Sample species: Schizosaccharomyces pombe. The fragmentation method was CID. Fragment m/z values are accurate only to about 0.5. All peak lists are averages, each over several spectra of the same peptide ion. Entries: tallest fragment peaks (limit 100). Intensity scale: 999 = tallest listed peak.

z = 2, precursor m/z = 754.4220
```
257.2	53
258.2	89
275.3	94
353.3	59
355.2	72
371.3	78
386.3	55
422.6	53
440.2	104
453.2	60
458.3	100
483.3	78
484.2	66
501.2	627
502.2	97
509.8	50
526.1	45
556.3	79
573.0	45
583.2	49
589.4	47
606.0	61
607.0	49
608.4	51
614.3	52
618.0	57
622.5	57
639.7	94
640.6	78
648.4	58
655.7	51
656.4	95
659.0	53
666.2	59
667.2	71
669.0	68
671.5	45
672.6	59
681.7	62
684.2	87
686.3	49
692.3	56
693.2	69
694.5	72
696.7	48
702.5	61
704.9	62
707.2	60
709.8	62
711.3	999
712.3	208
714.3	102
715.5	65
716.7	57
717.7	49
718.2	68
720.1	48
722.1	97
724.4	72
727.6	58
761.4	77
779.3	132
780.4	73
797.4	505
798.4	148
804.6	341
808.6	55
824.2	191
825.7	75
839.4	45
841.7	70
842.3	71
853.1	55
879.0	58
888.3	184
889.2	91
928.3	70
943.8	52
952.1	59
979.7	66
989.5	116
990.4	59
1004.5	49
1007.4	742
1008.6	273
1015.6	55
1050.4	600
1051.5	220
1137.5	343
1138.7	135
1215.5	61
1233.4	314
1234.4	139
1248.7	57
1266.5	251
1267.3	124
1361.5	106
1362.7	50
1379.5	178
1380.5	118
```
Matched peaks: 275.3 (y2) | 501.2 (y4) | 614.3 (y5) | 711.3 (y6) | 824.2 (y7) | 1050.4 (y9) | 1137.5 (y10) | 1266.5 (y11) | 1379.5 (y12) | 458.3 (b4) | 684.2 (b6) | 797.4 (b7) | 1007.4 (b9) | 1233.4 (b11) | 1361.5 (b12) | 693.2 (y6-H2O) | 440.2 (b4-H2O) | 666.2 (b6-H2O) | 667.2 (b6-NH3) | 779.3 (b7-H2O) | 989.5 (b9-H2O) | 1215.5 (b11-H2O) | 502.2 (y4 isotope) | 712.3 (y6 isotope) | 798.4 (b7 isotope) | 1008.6 (b9 isotope) | 1051.5 (y9 isotope) | 1138.7 (y10 isotope) | 1234.4 (b11 isotope) | 1267.3 (y11 isotope) | 1380.5 (y12 isotope)
Candidate: KLESPEIPLPEQK
Reliability: 0.99
Molecular formula: C68H114N16O22
Monoisotopic mass: 1506.8294 Da
Intensity explained: 61%
Cleavages seen: 10 of 12
Protein: Probable anthranilate synthase component 1 (trp3, O94582)